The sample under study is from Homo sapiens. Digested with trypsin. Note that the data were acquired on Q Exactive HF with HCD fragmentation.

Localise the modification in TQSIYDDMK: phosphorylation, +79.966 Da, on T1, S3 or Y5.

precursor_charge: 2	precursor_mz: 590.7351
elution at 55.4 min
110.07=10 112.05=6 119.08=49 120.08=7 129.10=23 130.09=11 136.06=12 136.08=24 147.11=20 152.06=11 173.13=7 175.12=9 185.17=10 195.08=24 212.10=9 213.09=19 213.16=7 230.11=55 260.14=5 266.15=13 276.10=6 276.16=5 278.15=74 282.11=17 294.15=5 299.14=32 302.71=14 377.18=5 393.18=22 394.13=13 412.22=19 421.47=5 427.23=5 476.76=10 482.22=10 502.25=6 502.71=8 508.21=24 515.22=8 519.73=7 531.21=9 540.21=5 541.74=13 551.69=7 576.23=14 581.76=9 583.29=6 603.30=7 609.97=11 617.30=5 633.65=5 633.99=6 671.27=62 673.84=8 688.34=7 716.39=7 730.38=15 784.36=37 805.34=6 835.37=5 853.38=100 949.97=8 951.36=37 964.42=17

site: S3 | peptide: TQS(ph)IYDDMK. Take b2 at 230.11, y8++ at 540.21 and y7 at 951.36: this evidence fits S3 and not T1. Localization to S3 is in line with y5 at 671.27 and y6 at 784.36; localization to Y5 is not.

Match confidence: 99%
Identified fragments: 129.10 y1-H2O, 130.09 y1-NH3, 136.08 imm(Y), 147.11 y1, 212.10 b2-H2O, 213.09 b2-NH3, 230.11 b2, 260.14 y2-H2O, 278.15 y2, 299.14 b3-H3PO4, 393.18 y3, 394.13 int(YDD), 412.22 b4-H3PO4, 508.21 y4, 531.21 y8-H2O++, 540.21 y8++, 541.74 precursor-H3PO4++, 671.27 y5, 784.36 y6, 805.34 b7-H3PO4, 853.38 y7-H3PO4, 951.36 y7